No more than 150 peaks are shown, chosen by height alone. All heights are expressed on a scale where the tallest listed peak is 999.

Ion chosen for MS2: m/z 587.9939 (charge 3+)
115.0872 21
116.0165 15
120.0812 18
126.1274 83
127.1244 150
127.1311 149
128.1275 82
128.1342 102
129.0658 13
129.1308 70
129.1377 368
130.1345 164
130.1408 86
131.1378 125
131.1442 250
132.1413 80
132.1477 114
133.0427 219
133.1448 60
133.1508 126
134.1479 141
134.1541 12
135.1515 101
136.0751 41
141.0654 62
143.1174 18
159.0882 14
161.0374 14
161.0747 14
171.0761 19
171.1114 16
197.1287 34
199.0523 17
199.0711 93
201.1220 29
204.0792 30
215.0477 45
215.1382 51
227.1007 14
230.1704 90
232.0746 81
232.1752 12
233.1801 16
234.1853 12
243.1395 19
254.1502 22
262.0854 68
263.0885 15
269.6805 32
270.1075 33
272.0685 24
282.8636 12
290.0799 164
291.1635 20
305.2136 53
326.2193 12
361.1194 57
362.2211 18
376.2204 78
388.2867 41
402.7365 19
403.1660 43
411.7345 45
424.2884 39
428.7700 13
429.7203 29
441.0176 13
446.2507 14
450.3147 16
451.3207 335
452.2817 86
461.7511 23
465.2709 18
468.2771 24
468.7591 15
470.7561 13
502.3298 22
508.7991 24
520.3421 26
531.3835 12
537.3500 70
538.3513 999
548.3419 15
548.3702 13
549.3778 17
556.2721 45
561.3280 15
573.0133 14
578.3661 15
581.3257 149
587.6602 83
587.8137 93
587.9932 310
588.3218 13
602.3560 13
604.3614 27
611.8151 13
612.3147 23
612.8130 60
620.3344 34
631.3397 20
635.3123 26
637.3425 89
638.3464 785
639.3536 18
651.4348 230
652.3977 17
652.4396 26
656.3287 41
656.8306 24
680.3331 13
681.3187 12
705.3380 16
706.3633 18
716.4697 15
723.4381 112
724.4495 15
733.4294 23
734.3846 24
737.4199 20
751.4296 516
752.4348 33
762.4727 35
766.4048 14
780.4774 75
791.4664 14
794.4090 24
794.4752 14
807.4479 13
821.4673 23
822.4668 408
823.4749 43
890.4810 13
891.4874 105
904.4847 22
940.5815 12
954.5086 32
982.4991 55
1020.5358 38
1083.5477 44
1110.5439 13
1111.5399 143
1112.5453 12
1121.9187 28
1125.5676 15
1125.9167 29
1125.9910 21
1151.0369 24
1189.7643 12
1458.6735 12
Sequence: [TMTpro]-FEGIAC[Carbamidomethyl]EISK[TMTpro]
Confidence in the match: 99%
Modifications: a TMTpro tag on the N-terminus, carbamidomethylation on C6 and a TMTpro tag on K10
Elemental formula: C66[13C]14H130N14[15N]4O23S
Calculated monoisotopic mass: 1760.9628 Da
Backbone bonds with an ion: 9 of 9
Taxon: Homo sapiens
Neutral mass: 1760.960 Da
Stretches of unproven order: none
Fragment matches: 451.32 = y1 | 538.35 = y2 | 269.68 = y2^2 | 651.43 = y3 | 326.22 = y3^2 | 780.48 = y4 | 470.76 = y5^2 | 452.28 = b1 | 581.33 = b2 | 638.35 = b3 | 751.43 = b4 | 822.47 = b5 | 982.50 = b6 | 1111.54 = b7 | 520.34 = y2-18 | 762.47 = y4-18 | 461.75 = y5-18^2 | 620.33 = b3-18 | 424.29 = a1 | 723.44 = a4 | 794.48 = a5 | 954.51 = a6 | 1083.55 = a7 | 587.99 = p^3 | 143.12 = internal GI-28 | 171.11 = internal GI | 201.12 = internal IS | 204.08 = internal AC[Carbamidomethyl]-28 | 232.07 = internal AC[Carbamidomethyl] | 262.09 = internal C[Carbamidomethyl]E-28 | 272.07 = internal C[Carbamidomethyl]E-18 | 290.08 = internal C[Carbamidomethyl]E | 361.12 = internal AC[Carbamidomethyl]E | 403.17 = internal C[Carbamidomethyl]EI | 120.08 = immonium F | 133.04 = immonium C(cam) | 305.21 = intact tag | 126.13 = reporter | 127.12 = reporter | 127.13 = reporter | 128.13 = reporter | 128.13 = reporter | 129.13 = reporter | 129.14 = reporter | 130.13 = reporter | 130.14 = reporter | 131.14 = reporter | 131.14 = reporter | 132.14 = reporter | 132.15 = reporter | 133.14 = reporter | 133.15 = reporter | 134.15 = reporter | 134.15 = reporter | 135.15 = reporter | 263.09 = internal C[Carbamidomethyl]E-28 iso1 | 639.35 = b3 iso1 | 652.44 = y3 iso1 | 752.43 = b4 iso1 | 823.47 = b5 iso1 | 1112.55 = b7 iso1

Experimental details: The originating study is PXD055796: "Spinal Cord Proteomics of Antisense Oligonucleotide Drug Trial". Species sampled: Homo sapiens. Recorded for this sample: run type: fraction series; material: spinal cord tissue; extract: high-pH reversed-phase peptide fraction; fraction: 87. Peptides were produced with trypsin as the protease. Spectra were recorded on Orbitrap Astral using HCD fragmentation.